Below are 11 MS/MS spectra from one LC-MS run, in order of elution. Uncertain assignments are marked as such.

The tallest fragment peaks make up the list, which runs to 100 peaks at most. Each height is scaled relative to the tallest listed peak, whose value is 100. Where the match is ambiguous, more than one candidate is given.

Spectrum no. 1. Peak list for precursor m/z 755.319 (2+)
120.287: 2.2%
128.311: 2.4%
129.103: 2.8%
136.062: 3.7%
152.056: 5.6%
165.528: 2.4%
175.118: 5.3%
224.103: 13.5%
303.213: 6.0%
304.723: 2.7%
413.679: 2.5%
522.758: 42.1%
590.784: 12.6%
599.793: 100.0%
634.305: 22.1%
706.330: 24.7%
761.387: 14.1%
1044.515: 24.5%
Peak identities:
175.12 → y1 +R
303.21 → y2 +K
761.39 → y8
1044.52 → y11 +PGE
522.76 → y11^2
599.79 → y13^2 +PG
590.78 → y13-18^2
634.31 → y14-98^2
706.33 → parent-98^2
Putative peptide: SGS[Phospho]PGPGEGSAGGEKR
Confidence: high
PTMs: phosphorylation on S3
Molecular formula: C56H93N20O27P
Monoisotopic mass: 1508.6257 Da
Cleavages seen: 5 of 15
Source protein: Transcription intermediary factor 1-beta (TRIM28, Q13263)

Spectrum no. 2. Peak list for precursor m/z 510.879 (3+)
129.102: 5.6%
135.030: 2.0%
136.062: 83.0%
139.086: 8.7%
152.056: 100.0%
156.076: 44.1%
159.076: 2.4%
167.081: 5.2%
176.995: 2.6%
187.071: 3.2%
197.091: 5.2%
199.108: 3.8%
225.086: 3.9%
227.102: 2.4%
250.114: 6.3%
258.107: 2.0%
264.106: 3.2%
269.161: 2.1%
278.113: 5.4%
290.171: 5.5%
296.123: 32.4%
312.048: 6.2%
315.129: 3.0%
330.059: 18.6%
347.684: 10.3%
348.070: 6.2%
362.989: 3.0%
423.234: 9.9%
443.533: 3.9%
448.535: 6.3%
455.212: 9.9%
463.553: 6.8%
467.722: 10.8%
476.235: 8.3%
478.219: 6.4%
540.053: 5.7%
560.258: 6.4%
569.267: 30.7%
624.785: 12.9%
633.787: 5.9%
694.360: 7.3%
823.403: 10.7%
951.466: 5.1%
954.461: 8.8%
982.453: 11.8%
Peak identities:
156.08 → y1 +H
269.16 → y2 +L
423.23 → y4 +PG
290.17 → y5^2 +R
694.36 → y6 +D
347.68 → y6^2
823.40 → y7 +E
951.47 → y8 +Q
476.24 → y8^2
569.27 → y10^2 +GE
633.79 → y11^2 +E
455.21 → y12^3 +P
467.72 → y8-17^2
560.26 → y10-18^2
624.79 → y11-18^2
167.08 → b2-98
296.12 → b3-98
478.22 → parent-98^3
315.13 → internal GEQ
Putative peptide: S[Phospho]PEGEQEDRPGLH
Confidence: very high
PTMs: phosphorylation on S1
Molecular formula: C59H92N19O27P
Monoisotopic mass: 1529.6148 Da
Cleavages seen: 10 of 12
Source protein: Lymphocyte-specific protein 1 (LSP1, P33241)

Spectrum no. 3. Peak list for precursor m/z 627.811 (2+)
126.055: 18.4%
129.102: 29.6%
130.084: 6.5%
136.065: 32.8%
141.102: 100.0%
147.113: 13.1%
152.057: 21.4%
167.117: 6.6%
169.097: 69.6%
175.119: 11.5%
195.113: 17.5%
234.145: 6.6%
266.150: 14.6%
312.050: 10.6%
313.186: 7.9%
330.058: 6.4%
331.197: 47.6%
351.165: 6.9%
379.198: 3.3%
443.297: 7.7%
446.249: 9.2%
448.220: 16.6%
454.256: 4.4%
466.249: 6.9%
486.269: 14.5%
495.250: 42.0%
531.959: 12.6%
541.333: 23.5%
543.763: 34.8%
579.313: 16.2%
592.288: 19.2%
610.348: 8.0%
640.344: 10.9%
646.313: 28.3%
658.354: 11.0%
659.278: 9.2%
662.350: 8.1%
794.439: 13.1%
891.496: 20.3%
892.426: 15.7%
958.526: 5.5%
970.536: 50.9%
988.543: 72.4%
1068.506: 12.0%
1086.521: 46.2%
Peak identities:
147.11 → y1 +K
234.15 → y2 +S
331.20 → y3 +P
541.33 → y5 +PL
892.43 → y8 +PSS[Phospho]
1086.52 → y10 +PP
543.76 → y10^2
592.29 → y11^2 +P
169.10 → b2 +AP
266.15 → b3 +P
129.10 → y1-18
130.08 → y1-17
313.19 → y3-18
610.35 → y6-98
794.44 → y8-98
891.50 → y9-98
446.25 → y9-98^2
988.54 → y10-98
1068.51 → y10-18
141.10 → a2
167.12 → internal PP-28
195.11 → internal PP
379.20 → internal PPPS
659.28 → internal PPSS[Phospho]PL
Putative peptide: APPPPSS[Phospho]PLPSK
Confidence: high
PTMs: phosphorylation on S7
Molecular formula: C54H88N13O19P
Monoisotopic mass: 1253.6057 Da
Cleavages seen: 8 of 11
Source protein: Ubiquitin-associated protein 2-like (UBAP2L, Q14157)

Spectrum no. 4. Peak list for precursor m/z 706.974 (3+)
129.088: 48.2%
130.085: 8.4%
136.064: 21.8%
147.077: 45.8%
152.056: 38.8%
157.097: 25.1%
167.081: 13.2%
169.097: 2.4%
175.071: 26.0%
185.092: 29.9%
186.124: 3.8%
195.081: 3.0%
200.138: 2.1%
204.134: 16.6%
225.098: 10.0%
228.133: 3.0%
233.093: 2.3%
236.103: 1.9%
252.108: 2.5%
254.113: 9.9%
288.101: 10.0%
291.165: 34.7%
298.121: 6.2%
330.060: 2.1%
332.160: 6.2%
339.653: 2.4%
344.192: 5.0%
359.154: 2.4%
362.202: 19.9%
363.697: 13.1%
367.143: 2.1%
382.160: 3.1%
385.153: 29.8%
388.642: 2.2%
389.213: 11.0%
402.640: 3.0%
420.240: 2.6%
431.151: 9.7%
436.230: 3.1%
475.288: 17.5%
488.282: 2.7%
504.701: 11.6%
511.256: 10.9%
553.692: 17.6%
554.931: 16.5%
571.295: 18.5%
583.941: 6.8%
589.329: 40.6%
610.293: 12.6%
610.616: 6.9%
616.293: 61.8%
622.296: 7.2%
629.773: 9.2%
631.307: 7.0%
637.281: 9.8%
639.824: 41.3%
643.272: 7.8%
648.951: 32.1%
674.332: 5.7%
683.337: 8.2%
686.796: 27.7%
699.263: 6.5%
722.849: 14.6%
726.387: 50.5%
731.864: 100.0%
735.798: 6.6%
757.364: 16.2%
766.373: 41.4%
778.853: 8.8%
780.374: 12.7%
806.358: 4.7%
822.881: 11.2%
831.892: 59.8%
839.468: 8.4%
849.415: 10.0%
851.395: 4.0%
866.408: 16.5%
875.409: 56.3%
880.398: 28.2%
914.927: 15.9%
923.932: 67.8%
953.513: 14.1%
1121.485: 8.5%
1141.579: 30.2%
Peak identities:
204.13 → y2 +GK
291.17 → y3 +S
362.20 → y4 +A
475.29 → y5 +L
589.33 → y6 +N
726.39 → y7 +H
363.70 → y7^2
839.47 → y8 +I
420.24 → y8^2
953.51 → y9 +N
1141.58 → y11 +GM
571.30 → y11^2
639.82 → y12^2 +H
683.34 → y13^2 +S
731.86 → y14^2 +P
648.95 → y18^3
175.07 → b2 +SS
359.15 → b4 +PS
130.09 → y1-17
186.12 → y2-18
344.19 → y4-18
631.31 → y12-17^2
674.33 → y13-18^2
766.37 → y15-98^2
806.36 → y15-18^2
831.89 → y16-98^2
875.41 → y17-98^2
923.93 → y18-98^2
254.11 → b3-18
147.08 → a2
157.10 → internal SP-28
167.08 → internal SP-18
185.09 → internal SP
200.14 → internal NI-28
225.10 → internal SH
228.13 → internal NI
252.11 → internal HN
436.23 → internal HNLA
Putative peptide: SSPSMS[Phospho]PSHGMNIHNLASGK
Confidence: very high
PTMs: phosphorylation on S6
Molecular formula: C83H136N27O32PS2
Monoisotopic mass: 2117.9024 Da
Cleavages seen: 14 of 19
Source protein: Ran-binding protein 9 (RANBP9, Q96S59)

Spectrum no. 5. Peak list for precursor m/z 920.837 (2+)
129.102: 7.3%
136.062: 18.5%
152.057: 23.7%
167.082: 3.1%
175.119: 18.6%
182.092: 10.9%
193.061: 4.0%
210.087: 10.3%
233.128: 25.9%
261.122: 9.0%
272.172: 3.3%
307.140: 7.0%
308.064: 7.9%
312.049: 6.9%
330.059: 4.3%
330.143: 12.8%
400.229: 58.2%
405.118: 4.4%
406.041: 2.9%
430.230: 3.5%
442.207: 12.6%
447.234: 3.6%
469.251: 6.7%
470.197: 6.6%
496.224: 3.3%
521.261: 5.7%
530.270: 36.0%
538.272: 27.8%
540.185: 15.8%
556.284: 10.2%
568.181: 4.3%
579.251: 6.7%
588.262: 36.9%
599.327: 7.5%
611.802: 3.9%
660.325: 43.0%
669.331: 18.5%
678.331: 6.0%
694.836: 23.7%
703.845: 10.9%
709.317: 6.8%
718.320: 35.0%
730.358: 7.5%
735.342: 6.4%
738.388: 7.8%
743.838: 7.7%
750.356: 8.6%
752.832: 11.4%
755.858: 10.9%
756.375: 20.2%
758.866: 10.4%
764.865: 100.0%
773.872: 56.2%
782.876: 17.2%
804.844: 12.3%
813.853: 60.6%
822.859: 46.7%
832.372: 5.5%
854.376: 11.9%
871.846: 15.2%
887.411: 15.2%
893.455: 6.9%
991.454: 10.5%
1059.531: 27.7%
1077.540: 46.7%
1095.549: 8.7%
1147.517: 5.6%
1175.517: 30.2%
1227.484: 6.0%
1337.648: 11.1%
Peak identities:
175.12 → y1 +R
400.23 → y3 +PQ
854.38 → y7
496.22 → y8^2 +H
1175.52 → y10 +PS
588.26 → y10^2
718.32 → y12^2 +PY
406.04 → b3 +S[Phospho]AS[Phospho]
469.25 → y4-98
556.28 → y5-98
893.46 → y8-98
447.23 → y8-98^2
1077.54 → y10-98
1337.65 → y12-98
669.33 → y12-98^2
709.32 → y12-18^2
752.83 → y13-98^2
308.06 → b3-98
405.12 → b4-98
568.18 → b5-98
871.85 → parent-98^2
Putative peptide: S[Phospho]AS[Phospho]PYPSHSLSS[Phospho]PQR
Confidence: high
PTMs: phosphorylation on S1, phosphorylation on S3 and phosphorylation on S12
Molecular formula: C68H108N21O33P3
Monoisotopic mass: 1839.6631 Da
Cleavages seen: 6 of 14
Source protein: Zinc finger CCCH domain-containing protein 13 (ZC3H13, Q5T200)

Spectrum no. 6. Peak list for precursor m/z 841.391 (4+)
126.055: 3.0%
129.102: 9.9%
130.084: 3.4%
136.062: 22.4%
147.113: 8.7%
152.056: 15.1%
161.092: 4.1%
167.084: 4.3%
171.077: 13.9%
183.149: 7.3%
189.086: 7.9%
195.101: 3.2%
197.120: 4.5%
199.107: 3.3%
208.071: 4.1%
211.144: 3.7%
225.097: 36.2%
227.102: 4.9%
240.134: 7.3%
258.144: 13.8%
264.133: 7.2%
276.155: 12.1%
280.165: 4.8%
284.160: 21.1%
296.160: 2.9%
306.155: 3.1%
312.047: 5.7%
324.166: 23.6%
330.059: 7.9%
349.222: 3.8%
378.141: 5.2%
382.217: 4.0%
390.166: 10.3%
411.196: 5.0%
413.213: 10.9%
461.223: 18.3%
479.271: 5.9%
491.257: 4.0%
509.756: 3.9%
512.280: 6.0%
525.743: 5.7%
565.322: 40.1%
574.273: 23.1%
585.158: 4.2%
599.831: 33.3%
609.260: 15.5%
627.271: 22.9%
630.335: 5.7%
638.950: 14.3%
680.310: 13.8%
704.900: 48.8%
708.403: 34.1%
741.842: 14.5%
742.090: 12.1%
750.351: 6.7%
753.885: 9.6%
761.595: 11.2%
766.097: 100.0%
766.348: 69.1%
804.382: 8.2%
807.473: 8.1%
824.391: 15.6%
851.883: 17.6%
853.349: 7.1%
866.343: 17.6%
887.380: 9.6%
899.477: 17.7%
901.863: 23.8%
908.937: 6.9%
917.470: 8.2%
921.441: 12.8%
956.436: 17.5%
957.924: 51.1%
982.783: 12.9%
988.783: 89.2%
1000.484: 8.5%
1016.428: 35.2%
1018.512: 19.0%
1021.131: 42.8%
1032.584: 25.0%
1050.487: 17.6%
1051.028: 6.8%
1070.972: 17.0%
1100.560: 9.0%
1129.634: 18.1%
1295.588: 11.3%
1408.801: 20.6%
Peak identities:
147.11 → y1 +K
276.16 → y2 +E
804.38 → y6
917.47 → y7 +L
1018.51 → y8 +T
509.76 → y8^2
630.34 → y10^2 +IQ
851.88 → y13^2 +Y[Phospho]EA
957.92 → y15^2 +PD
638.95 → y15^3
1070.97 → y17^2 +PE
956.44 → y24^3
988.78 → y25^3 +P
1021.13 → y26^3 +P
766.10 → y26^4
189.09 → b2 +ST
129.10 → y1-18
130.08 → y1-17
258.14 → y2-18
171.08 → b2-18
284.16 → b3-18
161.09 → a2
382.22 → internal PAGR
479.27 → internal PPAGR
585.16 → internal EPDY[Phospho]
766.35 → y26^4 isotope
Putative peptide: STLPPAGRPSEEPEPDY[Phospho]EAIQTLNREEEK
Confidence: high
PTMs: phosphorylation on Y17
Molecular formula: C140H221N38O56P
Monoisotopic mass: 3361.5351 Da
Cleavages seen: 13 of 28
Source protein: Phosphoprotein associated with glycosphingolipid-enriched microdomains 1 (PAG1, Q9NWQ8)

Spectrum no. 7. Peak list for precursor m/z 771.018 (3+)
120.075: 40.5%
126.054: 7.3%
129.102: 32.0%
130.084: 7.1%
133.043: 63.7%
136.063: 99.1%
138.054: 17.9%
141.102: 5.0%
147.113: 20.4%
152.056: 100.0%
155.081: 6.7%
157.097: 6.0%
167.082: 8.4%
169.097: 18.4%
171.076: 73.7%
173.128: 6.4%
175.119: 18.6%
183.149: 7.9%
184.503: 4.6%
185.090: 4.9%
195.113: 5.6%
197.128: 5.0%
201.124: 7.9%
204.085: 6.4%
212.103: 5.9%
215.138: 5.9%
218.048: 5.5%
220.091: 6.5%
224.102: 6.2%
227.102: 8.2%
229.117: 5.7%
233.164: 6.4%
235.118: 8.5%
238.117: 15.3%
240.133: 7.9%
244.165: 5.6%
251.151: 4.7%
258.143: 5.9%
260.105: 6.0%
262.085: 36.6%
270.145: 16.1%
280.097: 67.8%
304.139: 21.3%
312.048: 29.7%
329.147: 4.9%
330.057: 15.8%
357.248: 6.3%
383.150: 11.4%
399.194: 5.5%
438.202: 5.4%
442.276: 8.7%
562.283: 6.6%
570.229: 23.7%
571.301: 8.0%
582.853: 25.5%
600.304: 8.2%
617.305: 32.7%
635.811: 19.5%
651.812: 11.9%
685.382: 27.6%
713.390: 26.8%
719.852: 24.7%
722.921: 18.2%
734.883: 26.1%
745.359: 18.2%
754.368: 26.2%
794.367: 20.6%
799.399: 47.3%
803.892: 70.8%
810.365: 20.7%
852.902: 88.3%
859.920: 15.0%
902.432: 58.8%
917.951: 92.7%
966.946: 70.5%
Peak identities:
280.10 → y2 +C[Carbamidomethyl]T
169.10 → b2 +AP
852.90 → b15^2
902.43 → b16^2 +V
966.95 → b17^2 +E
262.09 → y2-18
238.12 → b3-98
571.30 → b6-98
754.37 → b14-98^2
794.37 → b14-18^2
803.89 → b15-98^2
917.95 → b17-98^2
141.10 → a2
133.04 → imm(C(cam))
Putative peptide: APS[Phospho]PHVVQENLHSEVVEVC[Carbamidomethyl]T
Confidence: moderate

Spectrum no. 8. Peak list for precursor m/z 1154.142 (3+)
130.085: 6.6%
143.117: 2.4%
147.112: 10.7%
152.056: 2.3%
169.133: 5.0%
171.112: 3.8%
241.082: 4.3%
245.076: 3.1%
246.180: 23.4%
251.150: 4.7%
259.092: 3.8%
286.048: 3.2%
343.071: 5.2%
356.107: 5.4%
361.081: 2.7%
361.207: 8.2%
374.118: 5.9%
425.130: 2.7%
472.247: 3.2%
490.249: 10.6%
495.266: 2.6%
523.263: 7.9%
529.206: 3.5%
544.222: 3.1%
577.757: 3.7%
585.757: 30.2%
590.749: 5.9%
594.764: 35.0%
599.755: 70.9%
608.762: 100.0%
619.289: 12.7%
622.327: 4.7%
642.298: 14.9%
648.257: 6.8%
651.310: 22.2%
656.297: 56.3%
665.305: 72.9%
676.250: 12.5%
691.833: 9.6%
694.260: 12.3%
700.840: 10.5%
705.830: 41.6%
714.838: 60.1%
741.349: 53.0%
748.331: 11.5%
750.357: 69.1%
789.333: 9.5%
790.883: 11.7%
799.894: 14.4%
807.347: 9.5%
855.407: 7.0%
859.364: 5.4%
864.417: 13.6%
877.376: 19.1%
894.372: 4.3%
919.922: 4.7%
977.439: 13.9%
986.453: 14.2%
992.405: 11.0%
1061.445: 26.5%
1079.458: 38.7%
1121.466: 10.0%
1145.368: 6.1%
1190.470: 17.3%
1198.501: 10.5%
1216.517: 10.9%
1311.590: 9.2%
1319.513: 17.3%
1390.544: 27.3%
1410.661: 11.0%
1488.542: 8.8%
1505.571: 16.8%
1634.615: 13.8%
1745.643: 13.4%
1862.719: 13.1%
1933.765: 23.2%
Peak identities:
147.11 → y1 +K
259.09 → b2 +EE
1488.54 → b13
1745.64 → b15 +QE
130.09 → y1-17
977.44 → y18-18^2
241.08 → b2-18
Putative peptide: EEPVSEEGEEDEEQEAEEEPMDTSPSGLHSK with an M+1 precursor
Confidence: very low

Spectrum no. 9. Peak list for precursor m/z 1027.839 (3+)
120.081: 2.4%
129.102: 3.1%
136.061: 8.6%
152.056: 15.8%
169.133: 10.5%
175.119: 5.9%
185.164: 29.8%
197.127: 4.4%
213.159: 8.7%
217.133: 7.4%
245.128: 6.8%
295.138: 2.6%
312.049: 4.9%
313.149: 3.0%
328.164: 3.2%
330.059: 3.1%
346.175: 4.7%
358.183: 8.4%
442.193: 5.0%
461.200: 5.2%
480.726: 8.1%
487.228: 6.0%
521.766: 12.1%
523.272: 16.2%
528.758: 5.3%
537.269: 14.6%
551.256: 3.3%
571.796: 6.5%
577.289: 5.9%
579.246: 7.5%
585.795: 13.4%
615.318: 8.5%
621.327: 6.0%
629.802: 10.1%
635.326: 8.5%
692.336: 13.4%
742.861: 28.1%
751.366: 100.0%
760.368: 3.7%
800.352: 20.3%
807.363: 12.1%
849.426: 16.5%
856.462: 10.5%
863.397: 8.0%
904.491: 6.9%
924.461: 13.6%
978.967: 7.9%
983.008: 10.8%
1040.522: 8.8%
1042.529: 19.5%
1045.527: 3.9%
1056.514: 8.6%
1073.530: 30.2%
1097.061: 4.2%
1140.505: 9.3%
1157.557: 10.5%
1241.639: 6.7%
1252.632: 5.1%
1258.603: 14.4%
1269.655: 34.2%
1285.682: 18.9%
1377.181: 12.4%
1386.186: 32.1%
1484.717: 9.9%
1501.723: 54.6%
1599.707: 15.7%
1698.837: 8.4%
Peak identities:
175.12 → y1 +R
1140.51 → y9
213.16 → b2 +VI
904.49 → b8
1285.68 → b12
358.18 → y3-98
487.23 → y4-98
615.32 → y5-98
856.46 → y7-98
1042.53 → y9-98
521.77 → y9-98^2
1157.56 → y10-98
1258.60 → y11-98
629.80 → y11-98^2
1698.84 → y15-98
1040.52 → y19-98^2
1097.06 → y20-98^2
1386.19 → y25-98^2
185.16 → a2
295.14 → internal PSQ-18
313.15 → internal PSQ
328.16 → internal PFT-18
346.18 → internal PFT
442.19 → internal PSQE
461.20 → internal PFTN[Deamidated]
692.34 → internal PSQEHL
120.08 → imm(F)
Putative peptide: VIPSQEHLNGPLPVPFTN[Deamidated]GEIQKENS[Phospho]R
Confidence: low
Could also be: VIPSQEHLN[Deamidated]GPLPVPFTNGEIQKENS[Phospho]R - low
Source protein: Na(+)/H(+) exchange regulatory cofactor NHE-RF1 (NHERF1, O14745)

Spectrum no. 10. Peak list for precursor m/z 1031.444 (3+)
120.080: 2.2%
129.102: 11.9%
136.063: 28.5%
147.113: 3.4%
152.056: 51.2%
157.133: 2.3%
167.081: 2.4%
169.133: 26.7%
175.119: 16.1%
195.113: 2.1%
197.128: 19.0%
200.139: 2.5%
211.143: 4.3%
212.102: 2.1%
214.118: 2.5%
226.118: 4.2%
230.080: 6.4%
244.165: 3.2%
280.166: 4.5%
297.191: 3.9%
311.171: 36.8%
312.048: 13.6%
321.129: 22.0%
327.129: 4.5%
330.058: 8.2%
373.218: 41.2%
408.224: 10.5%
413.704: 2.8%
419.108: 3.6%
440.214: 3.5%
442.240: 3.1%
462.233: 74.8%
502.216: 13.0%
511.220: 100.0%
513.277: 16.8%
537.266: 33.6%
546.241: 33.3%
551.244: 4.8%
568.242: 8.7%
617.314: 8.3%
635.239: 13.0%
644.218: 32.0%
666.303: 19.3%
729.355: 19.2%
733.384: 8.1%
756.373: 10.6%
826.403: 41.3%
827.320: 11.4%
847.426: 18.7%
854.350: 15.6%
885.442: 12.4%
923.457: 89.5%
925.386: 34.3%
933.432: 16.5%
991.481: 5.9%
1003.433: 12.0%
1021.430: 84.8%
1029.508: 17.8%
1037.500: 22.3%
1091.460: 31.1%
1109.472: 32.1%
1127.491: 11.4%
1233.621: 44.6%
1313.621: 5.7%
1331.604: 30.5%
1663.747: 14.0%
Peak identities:
175.12 → y1 +R
373.22 → y3 +PT
827.32 → y7
1021.43 → y9 +PP
511.22 → y9^2
568.24 → y10^2 +N
1331.60 → y12 +PV
666.30 → y12^2
419.11 → b4
644.22 → b6 +PQ
854.35 → b8 +PL
925.39 → b9 +A
1127.49 → b11 +TT
442.24 → y4-98
513.28 → y5-98
729.36 → y7-98
826.40 → y8-98
413.70 → y8-98^2
923.46 → y9-98
1003.43 → y9-18
462.23 → y9-98^2
502.22 → y9-18^2
1037.50 → y10-98
1233.62 → y12-98
617.31 → y12-98^2
321.13 → b4-98
546.24 → b6-98
756.37 → b8-98
1029.51 → b11-98
1109.47 → b11-18
1663.75 → b16-98
169.13 → internal PV-28
195.11 → internal PP
197.13 → internal PV
211.14 → internal PL
212.10 → internal NP
214.12 → internal VN
226.12 → internal PQ
311.17 → internal PVN
408.22 → internal PVNP
440.21 → internal EPVN
635.24 → internal PLS[Phospho]QE
Putative peptide: HGGS[Phospho]PQPLATTPLS[Phospho]QEPVNPPSEAS[Phospho]PTR
Confidence: very high
PTMs: phosphorylation on S4, phosphorylation on S14 and phosphorylation on S25
Molecular formula: C122H197N36O52P3
Monoisotopic mass: 3091.3090 Da
Cleavages seen: 11 of 27
Source protein: Serine/arginine repetitive matrix protein 2 (SRRM2, Q9UQ35)

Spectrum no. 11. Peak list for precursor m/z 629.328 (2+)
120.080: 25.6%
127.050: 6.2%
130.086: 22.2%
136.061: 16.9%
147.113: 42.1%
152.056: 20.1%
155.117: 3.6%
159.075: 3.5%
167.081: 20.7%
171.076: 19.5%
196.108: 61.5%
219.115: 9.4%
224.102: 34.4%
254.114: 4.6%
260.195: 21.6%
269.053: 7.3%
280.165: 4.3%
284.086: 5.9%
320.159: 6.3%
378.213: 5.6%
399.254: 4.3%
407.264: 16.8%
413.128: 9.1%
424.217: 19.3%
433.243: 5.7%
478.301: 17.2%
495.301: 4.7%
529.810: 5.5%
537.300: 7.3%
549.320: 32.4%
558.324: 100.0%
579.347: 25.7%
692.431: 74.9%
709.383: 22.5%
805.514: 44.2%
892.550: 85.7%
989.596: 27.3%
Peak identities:
147.11 → y1 +K
260.20 → y2 +L
407.26 → y3 +F
478.30 → y4 +A
579.35 → y5 +T
692.43 → y6 +L
805.51 → y7 +I
892.55 → y8 +S
989.60 → y9 +P
495.30 → y9^2
269.05 → b2 +TS[Phospho]
130.09 → y1-17
529.81 → y10-98^2
171.08 → b2-98
320.16 → internal TAF
433.24 → internal LTAF
120.08 → imm(F)
Putative peptide: TS[Phospho]PSILTAFLK
Confidence: high
PTMs: phosphorylation on S2
Molecular formula: C55H93N12O19P
Monoisotopic mass: 1256.6418 Da
Cleavages seen: 9 of 10
Source protein: G protein-regulated inducer of neurite outgrowth 3 (GPRIN3, Q6ZVF9)

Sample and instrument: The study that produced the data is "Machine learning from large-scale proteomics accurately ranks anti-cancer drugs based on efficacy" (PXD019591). The sample derives from Homo sapiens. Experimental condition: material: cancer cell line. Digested with trypsin. Measurements were performed with Q Exactive Plus as the instrument.